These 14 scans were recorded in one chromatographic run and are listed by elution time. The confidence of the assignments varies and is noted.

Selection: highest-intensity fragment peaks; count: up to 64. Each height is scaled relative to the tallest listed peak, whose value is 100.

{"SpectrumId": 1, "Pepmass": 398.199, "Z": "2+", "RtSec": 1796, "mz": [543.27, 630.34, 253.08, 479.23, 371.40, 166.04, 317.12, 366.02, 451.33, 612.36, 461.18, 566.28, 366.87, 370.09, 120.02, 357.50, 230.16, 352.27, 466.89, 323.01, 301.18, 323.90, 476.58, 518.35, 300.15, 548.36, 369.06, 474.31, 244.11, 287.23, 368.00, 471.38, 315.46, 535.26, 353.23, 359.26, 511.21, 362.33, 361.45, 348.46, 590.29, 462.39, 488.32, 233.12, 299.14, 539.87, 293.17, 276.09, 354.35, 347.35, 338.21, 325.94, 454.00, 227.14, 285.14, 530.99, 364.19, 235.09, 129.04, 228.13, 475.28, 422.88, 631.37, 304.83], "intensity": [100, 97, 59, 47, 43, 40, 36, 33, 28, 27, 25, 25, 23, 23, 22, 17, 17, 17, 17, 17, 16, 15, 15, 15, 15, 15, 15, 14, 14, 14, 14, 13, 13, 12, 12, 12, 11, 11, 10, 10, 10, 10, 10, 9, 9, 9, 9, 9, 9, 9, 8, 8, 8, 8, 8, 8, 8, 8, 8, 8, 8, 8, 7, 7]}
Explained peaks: {"y1": 166.04, "y2": 253.08, "y4": 479.23, "y5": 566.28, "b2": 230.16, "b3": 317.12, "b5": 543.27, "b6": 630.34, "y2-H2O": 235.09, "y3-H2O": 364.19, "y4-H2O": 461.18, "b3-H2O": 299.14, "b3-NH3": 300.15, "immonium F": 120.02, "b6 13C": 631.37}
Potential peptides:
1. KTSPESF (highly likely, 90%)
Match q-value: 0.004
Source protein: P110 membrane protein (p110, Q600G1)
Location: 209-215
Order taken from the database: K1-T2, P4-E5

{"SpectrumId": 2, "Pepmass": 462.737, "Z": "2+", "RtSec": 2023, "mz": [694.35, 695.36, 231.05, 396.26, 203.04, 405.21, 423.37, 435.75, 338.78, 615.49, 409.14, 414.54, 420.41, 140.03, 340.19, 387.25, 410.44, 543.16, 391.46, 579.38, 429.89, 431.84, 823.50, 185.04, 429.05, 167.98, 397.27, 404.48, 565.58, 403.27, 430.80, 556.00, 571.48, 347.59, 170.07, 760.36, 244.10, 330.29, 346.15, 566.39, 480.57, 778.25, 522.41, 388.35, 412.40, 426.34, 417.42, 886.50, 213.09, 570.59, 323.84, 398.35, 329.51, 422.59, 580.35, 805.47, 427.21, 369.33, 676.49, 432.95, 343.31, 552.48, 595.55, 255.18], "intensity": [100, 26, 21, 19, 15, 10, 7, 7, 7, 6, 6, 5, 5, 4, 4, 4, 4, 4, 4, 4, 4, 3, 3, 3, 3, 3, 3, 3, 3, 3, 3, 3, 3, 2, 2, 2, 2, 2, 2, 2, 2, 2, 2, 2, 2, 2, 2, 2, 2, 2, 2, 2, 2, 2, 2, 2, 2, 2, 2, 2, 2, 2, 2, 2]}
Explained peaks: {"y3": 409.14, "y5": 579.38, "y6": 694.35, "y7": 823.50, "b2": 231.05, "b3": 346.15, "b7": 778.25, "b7-H2O": 760.36, "a2": 203.04, "y5 13C": 580.35, "y6 13C": 695.36}
Potential peptides:
1. TEN[+0.9840]GIYVK (almost certain, 99%)
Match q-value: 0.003
Source protein: Peptidyl-tRNA hydrolase (pth, Q601M5)
Location: 41-48
Order taken from the database: G4-I5, Y6-V7

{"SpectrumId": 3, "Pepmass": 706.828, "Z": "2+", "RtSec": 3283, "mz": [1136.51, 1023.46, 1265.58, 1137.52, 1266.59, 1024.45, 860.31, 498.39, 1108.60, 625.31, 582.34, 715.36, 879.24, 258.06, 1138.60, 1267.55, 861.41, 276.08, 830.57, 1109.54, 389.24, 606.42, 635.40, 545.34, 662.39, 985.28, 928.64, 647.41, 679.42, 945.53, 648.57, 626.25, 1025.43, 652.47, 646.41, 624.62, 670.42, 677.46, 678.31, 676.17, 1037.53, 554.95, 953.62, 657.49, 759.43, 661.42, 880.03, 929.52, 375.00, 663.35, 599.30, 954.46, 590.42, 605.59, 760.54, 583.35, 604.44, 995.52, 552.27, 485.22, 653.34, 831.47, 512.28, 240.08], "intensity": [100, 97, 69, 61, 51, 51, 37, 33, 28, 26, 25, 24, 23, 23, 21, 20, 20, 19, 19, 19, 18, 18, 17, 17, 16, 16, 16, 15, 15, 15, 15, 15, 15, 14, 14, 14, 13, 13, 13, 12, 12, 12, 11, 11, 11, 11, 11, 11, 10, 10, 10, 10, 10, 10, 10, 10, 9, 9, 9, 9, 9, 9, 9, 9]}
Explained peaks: {"y2": 276.08, "y3": 389.24, "y4": 552.27, "y5": 715.36, "y7": 945.53, "b4": 582.34, "b6": 860.31, "b7": 1023.46, "b8": 1136.51, "b9": 1265.58, "b4 13C": 583.35, "b6 13C": 861.41, "b7 13C": 1024.45, "b8 13C": 1137.52, "b9 13C": 1266.59}
Potential peptides:
1. YFRDDYYIEK via the M+1 peak (almost certain, 99%)
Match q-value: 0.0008
Source protein: Uncharacterized protein (mhp535, Q600C1)
Location: 290-299
Order taken from the database: Y1-R3

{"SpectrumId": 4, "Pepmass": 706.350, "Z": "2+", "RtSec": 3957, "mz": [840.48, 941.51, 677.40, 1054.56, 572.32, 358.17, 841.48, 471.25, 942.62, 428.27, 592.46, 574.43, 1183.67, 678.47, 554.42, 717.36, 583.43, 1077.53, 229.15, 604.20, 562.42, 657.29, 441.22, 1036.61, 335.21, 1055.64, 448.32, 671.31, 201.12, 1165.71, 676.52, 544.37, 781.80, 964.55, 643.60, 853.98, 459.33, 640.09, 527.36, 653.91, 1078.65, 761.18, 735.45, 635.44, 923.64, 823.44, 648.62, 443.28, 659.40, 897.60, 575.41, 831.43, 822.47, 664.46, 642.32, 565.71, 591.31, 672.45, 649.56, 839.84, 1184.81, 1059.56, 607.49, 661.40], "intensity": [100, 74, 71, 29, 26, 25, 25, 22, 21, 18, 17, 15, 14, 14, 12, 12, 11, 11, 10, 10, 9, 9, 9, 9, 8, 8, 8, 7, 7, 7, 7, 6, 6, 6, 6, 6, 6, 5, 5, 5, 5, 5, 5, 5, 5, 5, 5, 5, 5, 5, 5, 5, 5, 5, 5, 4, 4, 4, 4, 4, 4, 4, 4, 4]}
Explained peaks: {"y3": 335.21, "y4": 448.32, "y5": 562.42, "y6": 677.40, "y7": 840.48, "y8": 941.51, "y9": 1054.56, "y10": 1183.67, "y10^2": 592.46, "b2": 229.15, "b3": 358.17, "b4": 471.25, "b5": 572.32, "b6": 735.45, "b8": 964.55, "b9": 1077.53, "y6-H2O": 659.40, "y7-NH3": 823.44, "y9-H2O": 1036.61, "y10-H2O^2": 583.43, "b5-H2O": 554.42, "b6-H2O": 717.36, "b9-H2O": 1059.56, "a2": 201.12, "a4": 443.28, "y6 13C": 678.47, "y7 13C": 841.48, "y8 13C": 942.62, "y9 13C": 1055.64, "b9 13C": 1078.65, "y10 13C": 1184.81}
Potential peptides:
1. DIELTYN[+0.9840]NLSTK (about even, 60%)
2. DIELTYNN[+0.9840]LSTK (less likely, 35%)
The fragments leave the site open.
Source protein: DUF1410 domain-containing protein (mhp446, Q600K9)
Location: 1292-1303

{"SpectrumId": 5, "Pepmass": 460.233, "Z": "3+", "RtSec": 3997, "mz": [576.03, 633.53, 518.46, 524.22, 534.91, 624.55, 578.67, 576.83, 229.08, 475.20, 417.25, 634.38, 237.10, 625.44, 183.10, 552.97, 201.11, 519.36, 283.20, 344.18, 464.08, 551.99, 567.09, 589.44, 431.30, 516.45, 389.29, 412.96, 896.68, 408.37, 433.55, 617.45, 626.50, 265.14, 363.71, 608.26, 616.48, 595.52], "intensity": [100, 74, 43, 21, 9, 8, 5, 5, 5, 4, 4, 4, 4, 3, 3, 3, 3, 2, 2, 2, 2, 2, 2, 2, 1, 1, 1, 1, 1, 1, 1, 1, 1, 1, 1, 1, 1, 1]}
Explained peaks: {"y9^2": 576.03, "y10^2": 633.53, "b2": 229.08, "y10-H2O^2": 624.55, "a2": 201.11, "y8^2 or y4": 518.46}
Potential peptides:
1. LDN[+0.9840]FRDVEIEK (highly likely, 95%)
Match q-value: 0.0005
Source protein: Uncharacterized protein (mhp493, Q600G2)
Location: 483-493
Order taken from the database: N3-K11

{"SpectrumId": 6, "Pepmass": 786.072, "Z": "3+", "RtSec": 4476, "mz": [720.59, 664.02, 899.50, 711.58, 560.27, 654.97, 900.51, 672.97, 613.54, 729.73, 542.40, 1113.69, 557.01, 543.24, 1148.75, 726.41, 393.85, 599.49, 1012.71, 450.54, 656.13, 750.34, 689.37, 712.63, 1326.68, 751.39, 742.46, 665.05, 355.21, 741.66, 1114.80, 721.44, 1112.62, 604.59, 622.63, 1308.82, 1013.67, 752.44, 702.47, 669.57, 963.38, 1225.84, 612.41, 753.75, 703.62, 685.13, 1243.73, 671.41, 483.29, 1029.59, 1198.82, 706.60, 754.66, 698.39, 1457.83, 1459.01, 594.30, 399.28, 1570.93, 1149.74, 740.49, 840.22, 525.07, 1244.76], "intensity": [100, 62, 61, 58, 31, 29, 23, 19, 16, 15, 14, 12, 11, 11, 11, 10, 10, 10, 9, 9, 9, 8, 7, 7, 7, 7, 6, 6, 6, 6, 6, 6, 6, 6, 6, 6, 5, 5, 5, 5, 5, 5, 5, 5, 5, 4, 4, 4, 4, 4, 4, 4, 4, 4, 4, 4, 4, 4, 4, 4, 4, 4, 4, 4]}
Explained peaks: {"y4": 560.27, "y5": 689.37, "y6^2": 393.85, "y7": 899.50, "y7^2": 450.54, "y8": 1012.71, "y9": 1113.69, "b3": 399.28, "b6": 742.46, "b9": 1029.59, "b11": 1243.73, "b12^2": 672.97, "b13": 1457.83, "b13^2": 729.73, "b14": 1570.93, "y4-H2O": 542.40, "y5-H2O": 671.41, "b10-H2O": 1112.62, "b10-H2O^2": 557.01, "b11-H2O^2": 613.54, "b12-H2O": 1326.68, "b12-H2O^2": 664.02, "b13-H2O^2": 720.59, "a5": 599.49, "y7 13C": 900.51, "y8 13C": 1013.67, "y9 13C": 1114.80, "b11 13C": 1244.76, "b13 13C": 1459.01}
Potential peptides:
1. EIRIDDESATITIIPEQQER (almost certain, 99%)
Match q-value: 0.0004
Source protein: P110 membrane protein (p110, Q600G1)
Location: 1296-1315
Order taken from the database: E1-R3, I4-D6, E7-A9, T10-I11, Q17-R20

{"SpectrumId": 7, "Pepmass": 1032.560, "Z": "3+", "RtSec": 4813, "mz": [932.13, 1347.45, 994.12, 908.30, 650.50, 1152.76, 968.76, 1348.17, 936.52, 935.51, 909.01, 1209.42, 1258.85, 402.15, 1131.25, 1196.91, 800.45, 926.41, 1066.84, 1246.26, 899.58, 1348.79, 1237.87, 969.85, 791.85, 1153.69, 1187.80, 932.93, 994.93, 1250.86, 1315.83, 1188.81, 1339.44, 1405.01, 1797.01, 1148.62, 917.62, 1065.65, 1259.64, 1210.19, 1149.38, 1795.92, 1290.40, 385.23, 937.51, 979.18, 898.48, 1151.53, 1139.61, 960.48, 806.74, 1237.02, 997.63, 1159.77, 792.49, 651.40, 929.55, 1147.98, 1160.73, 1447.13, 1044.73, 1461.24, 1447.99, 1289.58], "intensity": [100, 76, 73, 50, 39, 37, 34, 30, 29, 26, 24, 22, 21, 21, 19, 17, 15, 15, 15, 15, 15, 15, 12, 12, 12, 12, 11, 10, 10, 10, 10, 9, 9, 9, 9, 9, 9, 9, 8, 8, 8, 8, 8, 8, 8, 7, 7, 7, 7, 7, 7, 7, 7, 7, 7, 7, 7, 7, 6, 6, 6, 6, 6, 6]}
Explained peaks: {"y3": 402.15, "y7": 800.45, "y8": 929.55, "y11^2": 650.50, "y14^2": 791.85, "y17^2": 968.76, "y25^3": 932.13, "y27^3": 994.12, "b11": 1159.77, "b17": 1795.92, "b21^2": 1147.98, "b24^2": 1289.58, "b25^2": 1347.45, "b26^3": 936.52, "b27^2": 1461.24, "y3-NH3": 385.23, "b17 13C": 1797.01}
Potential peptides:
1. DADFIVITAGRPQKPGETRLELVADNIR via the M+1 peak (highly likely, 90%)
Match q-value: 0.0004
Source protein: L-lactate dehydrogenase (ldh, P0C0J2)
Location: 71-98
Order taken from the database: A2-D3, F4-R11, P12-K14, P15-E17, T18-L20, L22-A24

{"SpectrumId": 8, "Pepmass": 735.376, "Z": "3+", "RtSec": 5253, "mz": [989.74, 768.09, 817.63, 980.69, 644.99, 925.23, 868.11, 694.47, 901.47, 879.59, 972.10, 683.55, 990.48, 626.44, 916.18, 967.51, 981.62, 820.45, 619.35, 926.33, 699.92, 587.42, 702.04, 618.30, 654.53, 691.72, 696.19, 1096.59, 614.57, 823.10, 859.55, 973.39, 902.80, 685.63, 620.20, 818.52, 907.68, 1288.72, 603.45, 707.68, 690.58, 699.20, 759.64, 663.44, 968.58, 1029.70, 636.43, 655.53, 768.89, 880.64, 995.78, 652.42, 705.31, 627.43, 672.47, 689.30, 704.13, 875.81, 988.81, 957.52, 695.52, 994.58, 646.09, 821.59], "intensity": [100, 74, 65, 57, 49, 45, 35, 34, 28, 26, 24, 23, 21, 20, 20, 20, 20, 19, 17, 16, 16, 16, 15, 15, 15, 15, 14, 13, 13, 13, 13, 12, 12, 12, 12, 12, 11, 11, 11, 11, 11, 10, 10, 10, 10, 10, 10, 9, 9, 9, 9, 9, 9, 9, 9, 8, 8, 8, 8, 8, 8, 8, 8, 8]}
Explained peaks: {"y7": 859.55, "y8": 973.39, "y10^2": 587.42, "y11": 1288.72, "y11^2": 644.99, "y12^2": 694.47, "y13^2": 768.09, "y14^2": 817.63, "y15^2": 868.11, "y16^2": 925.23, "y17^2": 989.74, "b18^2": 1029.70}
Potential peptides:
1. LLENTVFVN[+0.9840]SINEFEHAVK (highly likely, 85%)
2. LLENTVFVNSIN[+0.9840]EFEHAVK (less likely, 15%)
The fragments leave the site open.
Source protein: Proline--tRNA ligase (proS, Q600Q7)
Location: 399-417
Order taken from the database: S10-I11, E13-V18

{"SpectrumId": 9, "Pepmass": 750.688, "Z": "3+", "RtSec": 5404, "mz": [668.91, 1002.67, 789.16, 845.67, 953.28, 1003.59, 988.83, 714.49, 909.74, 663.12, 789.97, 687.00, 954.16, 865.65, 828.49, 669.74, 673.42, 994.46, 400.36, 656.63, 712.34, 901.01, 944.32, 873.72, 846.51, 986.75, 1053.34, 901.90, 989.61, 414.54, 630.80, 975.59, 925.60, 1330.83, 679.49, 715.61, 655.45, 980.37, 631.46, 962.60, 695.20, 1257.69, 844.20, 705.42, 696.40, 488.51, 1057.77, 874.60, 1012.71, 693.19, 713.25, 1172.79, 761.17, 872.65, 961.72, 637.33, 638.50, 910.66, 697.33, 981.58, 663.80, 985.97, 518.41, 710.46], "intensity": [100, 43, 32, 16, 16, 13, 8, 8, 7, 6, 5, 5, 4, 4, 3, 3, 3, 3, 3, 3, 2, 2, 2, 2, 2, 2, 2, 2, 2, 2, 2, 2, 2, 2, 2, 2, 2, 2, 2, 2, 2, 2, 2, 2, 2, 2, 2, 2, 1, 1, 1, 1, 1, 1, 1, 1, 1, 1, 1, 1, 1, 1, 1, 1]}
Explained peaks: {"y3": 400.36, "y7": 828.49, "y11^2": 687.00, "y13^2": 789.16, "y14^2": 845.67, "y15^2": 909.74, "y16^2": 953.28, "y17^2": 988.83, "y18^2": 1053.34, "b7": 673.42, "y6-NH3": 714.49, "b8-H2O": 712.34, "b8-H2O 13C": 713.25, "y6-NH3 13C": 715.61}
Potential peptides:
1. GSEASQLGFSYFFPESDPRK via the M+1 peak (almost certain, 98%)
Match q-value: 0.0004
Source protein: ABC3 transporter permease C-terminal domain-containing protein (mhp452, Q600K3)
Location: 1104-1123
Order taken from the database: G1-S2, G8-F9, S10-F13, P14-D17, P18-K20

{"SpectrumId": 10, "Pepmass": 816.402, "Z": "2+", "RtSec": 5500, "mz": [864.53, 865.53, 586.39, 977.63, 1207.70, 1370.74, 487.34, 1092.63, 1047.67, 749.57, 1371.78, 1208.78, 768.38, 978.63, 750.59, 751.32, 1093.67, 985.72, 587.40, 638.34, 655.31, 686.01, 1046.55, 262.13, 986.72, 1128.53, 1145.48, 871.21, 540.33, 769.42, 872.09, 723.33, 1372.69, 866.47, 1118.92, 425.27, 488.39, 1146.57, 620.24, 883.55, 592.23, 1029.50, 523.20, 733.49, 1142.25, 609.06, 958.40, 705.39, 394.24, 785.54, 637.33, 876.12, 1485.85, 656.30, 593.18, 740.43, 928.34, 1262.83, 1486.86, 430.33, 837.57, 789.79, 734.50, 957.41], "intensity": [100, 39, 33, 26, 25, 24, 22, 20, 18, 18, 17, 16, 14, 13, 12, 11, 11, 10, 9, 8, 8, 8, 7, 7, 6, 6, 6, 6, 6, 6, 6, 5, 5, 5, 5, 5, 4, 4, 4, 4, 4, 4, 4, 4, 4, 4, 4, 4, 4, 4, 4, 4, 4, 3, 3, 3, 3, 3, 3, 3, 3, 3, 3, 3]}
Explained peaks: {"y4": 430.33, "y5": 487.34, "y6": 586.39, "y7": 749.57, "y8": 864.53, "y9": 977.63, "y10": 1092.63, "y11": 1207.70, "y12": 1370.74, "y12^2": 686.01, "b2": 262.13, "b3": 425.27, "b4": 540.33, "b5": 655.31, "b6": 768.38, "b8": 1046.55, "b9": 1145.48, "b12": 1372.69, "b13": 1485.85, "b4-NH3": 523.20, "b5-H2O": 637.33, "b5-NH3": 638.34, "b6-NH3": 751.32, "b8-NH3": 1029.50, "b9-NH3": 1128.53, "a6": 740.43, "y5 13C": 488.39, "y6 13C": 587.40, "b5 13C": 656.30, "b6 13C": 769.42, "y8 13C": 865.53, "y9 13C": 978.63, "y10 13C": 1093.67, "b9 13C": 1146.57, "y11 13C": 1208.78, "y12 13C": 1371.78, "b13 13C": 1486.86}
Potential peptides:
1. FNYDDLN[+0.9840]YVGGLLK (almost certain, 99%)
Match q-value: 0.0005
Source protein: PB1 domain-containing protein (mhp683, Q5ZZM4)
Location: 1124-1137
Order taken from the database: F1-N2, G11-L12

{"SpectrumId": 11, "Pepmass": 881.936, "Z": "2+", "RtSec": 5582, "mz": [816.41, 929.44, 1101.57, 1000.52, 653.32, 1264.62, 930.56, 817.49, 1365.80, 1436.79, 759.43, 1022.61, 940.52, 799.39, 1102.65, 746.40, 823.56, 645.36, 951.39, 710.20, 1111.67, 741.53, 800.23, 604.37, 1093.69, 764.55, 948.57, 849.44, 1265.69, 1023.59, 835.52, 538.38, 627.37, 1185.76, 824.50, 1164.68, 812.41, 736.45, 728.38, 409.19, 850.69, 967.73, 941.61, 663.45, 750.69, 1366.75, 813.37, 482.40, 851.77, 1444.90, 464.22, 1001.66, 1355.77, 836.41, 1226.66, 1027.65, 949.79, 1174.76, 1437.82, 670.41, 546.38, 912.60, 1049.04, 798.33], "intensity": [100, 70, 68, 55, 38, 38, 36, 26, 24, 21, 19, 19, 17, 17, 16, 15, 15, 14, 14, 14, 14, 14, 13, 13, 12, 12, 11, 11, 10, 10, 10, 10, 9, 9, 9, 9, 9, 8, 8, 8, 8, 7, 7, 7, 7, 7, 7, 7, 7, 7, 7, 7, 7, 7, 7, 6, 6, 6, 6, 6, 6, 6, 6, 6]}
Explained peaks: {"y7": 736.45, "y8": 823.56, "y10": 1022.61, "y11": 1093.69, "y12": 1164.68, "b6": 670.41, "b7": 741.53, "b8": 812.41, "b9": 940.52, "b10": 1027.65, "b11": 1174.76, "b14": 1444.90, "b6-NH3": 653.32, "b13-H2O": 1355.77, "a9": 912.60, "y8 13C": 824.50, "b9 13C": 941.61, "y10 13C": 1023.59}
Potential peptides:
1. LDQIEAAAQSFAQATAQ (more likely than not, 65%)
2. another sequence or form (less likely, 35%)

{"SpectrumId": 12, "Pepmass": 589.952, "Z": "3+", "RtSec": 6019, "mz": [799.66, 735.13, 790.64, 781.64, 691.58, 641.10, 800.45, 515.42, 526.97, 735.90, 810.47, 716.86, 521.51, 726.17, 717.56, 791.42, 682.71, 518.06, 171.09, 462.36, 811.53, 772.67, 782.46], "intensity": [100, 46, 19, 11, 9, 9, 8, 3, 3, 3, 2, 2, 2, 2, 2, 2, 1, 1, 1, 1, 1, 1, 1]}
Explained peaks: {"y6": 810.47, "y8^2": 526.97, "y10^2": 641.10, "y11^2": 691.58, "y12^2": 735.13, "y13^2": 799.66, "y13-H2O^2": 790.64, "y6 13C": 811.53}
Potential peptides:
1. GLESTIDEIFDHTYK (almost certain, 99%)
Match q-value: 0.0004
Source protein: Pyruvate dehydrogenase E1 component subunit alpha (pdhA, Q601D7)
Location: 339-353
Order taken from the database: G1-L2, I6-D7, E8-I9, F10-K15

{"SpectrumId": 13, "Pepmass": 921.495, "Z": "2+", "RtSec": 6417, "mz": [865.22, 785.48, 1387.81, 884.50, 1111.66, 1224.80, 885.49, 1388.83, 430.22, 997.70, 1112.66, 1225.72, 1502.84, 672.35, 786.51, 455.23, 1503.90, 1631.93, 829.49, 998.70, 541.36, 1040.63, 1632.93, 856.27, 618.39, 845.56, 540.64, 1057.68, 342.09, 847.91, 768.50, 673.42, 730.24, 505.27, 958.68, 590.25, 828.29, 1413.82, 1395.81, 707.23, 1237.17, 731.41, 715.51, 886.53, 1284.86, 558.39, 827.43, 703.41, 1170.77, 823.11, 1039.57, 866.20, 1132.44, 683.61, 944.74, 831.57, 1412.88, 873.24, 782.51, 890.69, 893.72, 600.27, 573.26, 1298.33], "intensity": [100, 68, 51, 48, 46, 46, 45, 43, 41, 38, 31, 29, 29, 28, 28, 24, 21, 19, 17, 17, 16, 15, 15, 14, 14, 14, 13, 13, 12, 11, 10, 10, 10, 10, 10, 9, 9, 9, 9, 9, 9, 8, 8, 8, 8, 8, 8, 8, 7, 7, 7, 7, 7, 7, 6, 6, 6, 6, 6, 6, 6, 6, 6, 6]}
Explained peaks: {"y3": 430.22, "y4": 558.39, "y5": 672.35, "y6": 785.48, "y7": 884.50, "y8": 997.70, "y9": 1111.66, "y10": 1224.80, "y11": 1387.81, "y12": 1502.84, "y13": 1631.93, "y14^2": 865.22, "b4": 455.23, "b5": 618.39, "b6": 731.41, "b7": 845.56, "b9": 1057.68, "b10": 1170.77, "b11": 1284.86, "b12": 1412.88, "y4-NH3": 541.36, "y6-NH3": 768.50, "b5-H2O": 600.27, "b7-H2O": 827.43, "b9-H2O": 1039.57, "b9-NH3": 1040.63, "b12-NH3": 1395.81, "a5": 590.25, "a6": 703.41, "y5 13C": 673.42, "y6 13C": 786.51, "y8 13C": 998.70, "y9 13C": 1112.66, "y10 13C": 1225.72, "y11 13C": 1388.83, "y12 13C": 1503.90, "y13 13C": 1632.93}
Potential peptides:
1. LPEN[+0.9840]YLNLVLNQPWK (almost certain, 98%)
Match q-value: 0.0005
Source protein: Uncharacterized protein (mhp493, Q600G2)
Location: 1560-1574
Order taken from the database: P13-K15

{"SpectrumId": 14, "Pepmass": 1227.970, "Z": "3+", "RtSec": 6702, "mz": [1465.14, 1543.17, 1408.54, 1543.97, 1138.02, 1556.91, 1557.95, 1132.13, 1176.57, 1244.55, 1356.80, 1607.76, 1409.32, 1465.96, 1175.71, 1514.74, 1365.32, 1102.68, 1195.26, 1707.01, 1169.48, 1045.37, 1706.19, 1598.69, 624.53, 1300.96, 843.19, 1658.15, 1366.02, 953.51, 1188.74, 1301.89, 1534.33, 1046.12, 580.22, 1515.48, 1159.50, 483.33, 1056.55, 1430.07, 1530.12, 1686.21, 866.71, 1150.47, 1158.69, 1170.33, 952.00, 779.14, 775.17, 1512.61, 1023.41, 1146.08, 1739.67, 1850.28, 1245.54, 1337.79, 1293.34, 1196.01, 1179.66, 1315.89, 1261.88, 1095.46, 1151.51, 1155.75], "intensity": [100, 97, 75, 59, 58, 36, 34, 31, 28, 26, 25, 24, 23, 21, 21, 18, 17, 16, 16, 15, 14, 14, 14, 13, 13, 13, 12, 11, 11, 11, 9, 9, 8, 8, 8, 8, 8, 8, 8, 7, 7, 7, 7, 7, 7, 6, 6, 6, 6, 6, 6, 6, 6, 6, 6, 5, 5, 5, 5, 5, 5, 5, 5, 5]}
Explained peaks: {"y5": 624.53, "y10": 1188.74, "y14": 1556.91, "y15^2": 843.19, "y17^2": 952.00, "y19^2": 1045.37, "y20^2": 1102.68, "y21^2": 1159.50, "y23^2": 1244.55, "y24^2": 1300.96, "y25^2": 1365.32, "y26^2": 1408.54, "y27^2": 1465.14, "y28^2": 1514.74, "y29^2": 1543.17, "y30^2": 1607.76, "y31^2": 1658.15, "y32^2": 1706.19, "y32^3": 1138.02, "b10": 953.51, "b23^2": 1155.75, "y9-H2O": 1056.55, "y29-H2O^2": 1534.33, "b6-NH3": 580.22, "y30-NH3^2 or y30-H2O^2": 1598.69, "y14 13C": 1557.95}
Potential peptides:
1. GVNPTQGVISQ[+0.9840]LGLIDSVAFKPSIANFTSDYQSVK (about even, 40%)
2. GVNPTQGVISQLGLIDSVAFKPSIAN[+0.9840]FTSDYQSVK (less likely, 25%)
3. another sequence or form (less likely, 35%)
The fragments leave the site open.

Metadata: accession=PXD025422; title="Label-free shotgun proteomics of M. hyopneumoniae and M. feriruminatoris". The study's record names Mesomycoplasma hyopneumoniae 232 and Mycoplasma feriruminatoris. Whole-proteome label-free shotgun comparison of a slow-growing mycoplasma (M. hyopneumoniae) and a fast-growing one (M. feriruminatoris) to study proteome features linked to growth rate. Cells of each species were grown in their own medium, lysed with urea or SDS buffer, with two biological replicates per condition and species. Washed cell pellets lysed in urea or SDS (FASP) buffer, reduced, alkylated, digested with Lys-C then trypsin, C18 desalted; nanoLC C18 120 min gradient on LTQ-Orbitrap Velos Pro, positive DDA top-20 CID. Experimental condition: strain: 232; material: cells; medium: Hayflick medium without glucose with 0.5% sodium pyruvate; time: 48 h growth. The sample was digested using trypsin. The instrument was LTQ Orbitrap Velos, and the fragmentation method was CID. MS2 resolution: low (0.5 m/z tolerance).